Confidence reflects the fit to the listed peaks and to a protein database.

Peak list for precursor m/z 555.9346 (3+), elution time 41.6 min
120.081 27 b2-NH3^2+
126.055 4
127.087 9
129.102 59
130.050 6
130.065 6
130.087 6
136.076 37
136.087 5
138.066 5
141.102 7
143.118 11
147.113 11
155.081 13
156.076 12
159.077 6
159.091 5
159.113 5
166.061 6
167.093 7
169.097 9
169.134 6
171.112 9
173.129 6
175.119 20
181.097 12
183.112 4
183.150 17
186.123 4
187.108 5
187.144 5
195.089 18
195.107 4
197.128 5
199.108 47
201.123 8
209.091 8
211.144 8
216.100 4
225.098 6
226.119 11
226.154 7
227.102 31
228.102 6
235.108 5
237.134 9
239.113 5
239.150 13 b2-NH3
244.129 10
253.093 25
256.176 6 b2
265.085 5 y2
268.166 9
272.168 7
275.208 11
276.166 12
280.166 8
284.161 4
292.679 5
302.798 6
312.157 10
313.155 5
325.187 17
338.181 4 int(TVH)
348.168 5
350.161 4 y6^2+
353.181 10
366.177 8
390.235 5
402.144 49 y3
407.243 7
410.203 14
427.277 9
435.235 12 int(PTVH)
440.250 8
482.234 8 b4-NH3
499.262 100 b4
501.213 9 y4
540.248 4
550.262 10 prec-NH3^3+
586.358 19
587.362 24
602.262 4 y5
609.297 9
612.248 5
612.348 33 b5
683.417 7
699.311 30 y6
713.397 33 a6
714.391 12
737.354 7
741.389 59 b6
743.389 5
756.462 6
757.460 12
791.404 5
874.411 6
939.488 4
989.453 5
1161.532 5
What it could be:
1) VRQDLEPEPTVHDM | 99%
PTMs: none | Elemental formula: C70H112N20O25S | Monoisotopic mass: 1664.7828 Da | Share of listed intensity explained: 33% | Bonds covered: 9 of 13 | Stretches of unproven order: V1-R2, Q3-D4, P7-E8, D13-M14

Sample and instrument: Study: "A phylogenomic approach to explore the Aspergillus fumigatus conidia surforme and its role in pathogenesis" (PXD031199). Sample conditions: material: conidial surface peptides (trypsin shaving); medium: potato dextrose agar. The protein sample was treated with trypsin for digestion. Instrument = Q Exactive HF.